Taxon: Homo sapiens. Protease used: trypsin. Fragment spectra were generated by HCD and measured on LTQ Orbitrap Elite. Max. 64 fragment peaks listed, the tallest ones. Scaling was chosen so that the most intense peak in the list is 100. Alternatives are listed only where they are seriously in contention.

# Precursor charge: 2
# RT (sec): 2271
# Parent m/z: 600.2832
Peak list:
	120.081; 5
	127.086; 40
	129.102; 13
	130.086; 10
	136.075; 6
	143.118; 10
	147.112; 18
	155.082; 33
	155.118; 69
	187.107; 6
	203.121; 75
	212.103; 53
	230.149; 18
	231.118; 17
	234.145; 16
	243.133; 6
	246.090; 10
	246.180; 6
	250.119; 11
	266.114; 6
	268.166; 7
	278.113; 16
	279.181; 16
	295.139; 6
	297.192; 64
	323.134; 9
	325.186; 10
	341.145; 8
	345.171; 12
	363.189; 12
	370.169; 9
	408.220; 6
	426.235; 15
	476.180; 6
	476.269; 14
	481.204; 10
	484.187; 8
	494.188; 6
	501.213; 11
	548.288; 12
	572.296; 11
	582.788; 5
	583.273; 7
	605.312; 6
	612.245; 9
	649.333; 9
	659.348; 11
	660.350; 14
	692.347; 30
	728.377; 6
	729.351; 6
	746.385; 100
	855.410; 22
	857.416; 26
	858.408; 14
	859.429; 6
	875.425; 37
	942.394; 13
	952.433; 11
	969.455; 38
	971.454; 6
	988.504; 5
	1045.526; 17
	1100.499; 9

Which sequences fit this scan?
VMNYSEIESK
Match confidence: 99%

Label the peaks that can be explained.
y1-H2O: 129.102
y1-NH3: 130.086
Imm-Y: 136.075
y1: 147.112
a2: 203.121
b2: 231.118
y2: 234.145
y3-H2O: 345.171
y3: 363.189
y4: 476.269
int(NYSE): 494.188
y5: 605.312
y6: 692.347
y7: 855.410
y8-NH3: 952.433
y8: 969.455
y9: 1100.499

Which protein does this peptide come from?
Clathrin interactor 1 (CLINT1, Q14677), residues 18 to 27.